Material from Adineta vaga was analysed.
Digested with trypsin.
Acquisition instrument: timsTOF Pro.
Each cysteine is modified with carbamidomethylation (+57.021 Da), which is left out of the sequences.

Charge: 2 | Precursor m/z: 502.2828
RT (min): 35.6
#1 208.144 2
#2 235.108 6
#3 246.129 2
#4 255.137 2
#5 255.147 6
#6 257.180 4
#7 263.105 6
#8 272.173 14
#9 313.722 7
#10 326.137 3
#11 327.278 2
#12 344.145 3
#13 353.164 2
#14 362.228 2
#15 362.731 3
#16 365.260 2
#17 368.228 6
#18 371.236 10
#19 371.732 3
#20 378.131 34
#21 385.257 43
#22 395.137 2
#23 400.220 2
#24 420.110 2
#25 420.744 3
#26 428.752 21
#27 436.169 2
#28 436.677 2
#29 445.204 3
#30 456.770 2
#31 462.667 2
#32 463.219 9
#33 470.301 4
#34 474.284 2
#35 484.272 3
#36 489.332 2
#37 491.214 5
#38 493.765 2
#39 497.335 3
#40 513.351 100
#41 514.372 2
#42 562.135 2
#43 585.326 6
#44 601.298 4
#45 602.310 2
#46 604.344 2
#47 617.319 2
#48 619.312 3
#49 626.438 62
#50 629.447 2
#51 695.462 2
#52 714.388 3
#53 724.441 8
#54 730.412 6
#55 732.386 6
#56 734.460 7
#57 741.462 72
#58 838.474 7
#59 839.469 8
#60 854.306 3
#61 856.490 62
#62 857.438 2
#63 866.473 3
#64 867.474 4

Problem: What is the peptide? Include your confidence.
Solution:
- FDDIKIPR, probability 99%

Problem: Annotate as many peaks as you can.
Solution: 235.108 is a2, 255.147 is y2-NH3, 257.180 is y4²⁺, 263.105 is b2, 272.173 is y2, 313.722 is y5²⁺, 344.145 is int DDI, 362.228 is y6-H2O²⁺, 368.228 is y3-NH3, 371.236 is y6²⁺, 378.131 is b3, 385.257 is y3, 428.752 is y7²⁺, 463.219 is a4, 470.301 is int DIKI, 491.214 is b4, 493.765 is parent-NH3²⁺, 513.351 is y4, 601.298 is b5-H2O, 619.312 is b5, 626.438 is y5, 714.388 is b6-H2O, 724.441 is y6-NH3, 732.386 is b6, 741.462 is y6, 838.474 is y7-H2O, 839.469 is y7-NH3, 856.490 is y7

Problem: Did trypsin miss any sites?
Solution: 1 in total, after K5.

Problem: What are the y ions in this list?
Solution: y2, y3, y4, y5, y6 and y7.

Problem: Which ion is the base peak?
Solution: Peak m/z 513.351 -> y4: the last 4 residues (KIPR), charge 1+.

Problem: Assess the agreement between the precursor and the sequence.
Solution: The error is +1.2 ppm relative to the theoretical m/z of 502.2822.